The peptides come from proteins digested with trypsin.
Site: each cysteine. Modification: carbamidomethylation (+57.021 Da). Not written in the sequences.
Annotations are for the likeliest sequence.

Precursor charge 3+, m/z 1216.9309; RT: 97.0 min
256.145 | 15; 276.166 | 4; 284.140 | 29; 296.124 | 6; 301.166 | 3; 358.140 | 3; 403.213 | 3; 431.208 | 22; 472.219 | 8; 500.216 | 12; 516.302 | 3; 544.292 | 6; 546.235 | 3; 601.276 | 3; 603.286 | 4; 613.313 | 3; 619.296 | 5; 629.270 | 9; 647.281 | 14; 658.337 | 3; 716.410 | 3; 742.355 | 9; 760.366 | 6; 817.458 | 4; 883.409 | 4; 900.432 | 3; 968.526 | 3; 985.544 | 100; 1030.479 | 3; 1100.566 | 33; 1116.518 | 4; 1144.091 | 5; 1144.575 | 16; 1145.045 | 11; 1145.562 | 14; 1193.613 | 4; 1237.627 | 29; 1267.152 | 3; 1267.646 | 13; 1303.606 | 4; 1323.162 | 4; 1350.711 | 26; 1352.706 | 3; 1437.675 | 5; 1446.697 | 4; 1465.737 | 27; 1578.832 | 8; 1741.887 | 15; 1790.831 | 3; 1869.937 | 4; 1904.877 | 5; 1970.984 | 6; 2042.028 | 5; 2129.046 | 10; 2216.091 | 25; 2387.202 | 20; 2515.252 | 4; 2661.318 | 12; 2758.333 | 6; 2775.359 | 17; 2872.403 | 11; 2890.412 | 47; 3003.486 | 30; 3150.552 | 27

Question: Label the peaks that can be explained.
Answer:
mz,ion
256.145,internal-PW-28
276.166,y2
284.140,internal-PW
296.124,b3-18
431.208,internal-PWF
472.219,a4
500.216,b4
544.292,internal-PWFI
629.270,b5-18
647.281,b5
658.337,internal-PWFIN
716.410,y6
742.355,b6-18
760.366,b6
817.458,y7
968.526,y9-17
985.544,y9
1100.566,y10
1116.518,b9
1193.613,y22^2
1237.627,y11
1267.152,y23^2
1350.711,y12
1465.737,y13
1578.832,y14
1741.887,y15
1869.937,y16
1970.984,y17
2042.028,y18
2129.046,y19
2216.091,y20
2515.252,y23-18
2661.318,y24
2758.333,y25-17
2775.359,y25
2872.403,y26-17

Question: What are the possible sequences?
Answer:
- DTPWFINNQFVASSATQYIDLHDPATNNLVTR: high

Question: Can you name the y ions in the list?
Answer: y2, y6, y7, y9, y10, y11, y12, y13, y14, y15, y16, y17, y18, y19, y20, y22, y23, y24 and y25.

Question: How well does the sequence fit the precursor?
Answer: theoretical_mz=1216.9288; error=+1.8 ppm.

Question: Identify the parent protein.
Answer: methylmalonate-semialdehyde dehydrogenase (CoA acylating) (SMACR_04851, A0A8S8ZY10), residues 90 to 121.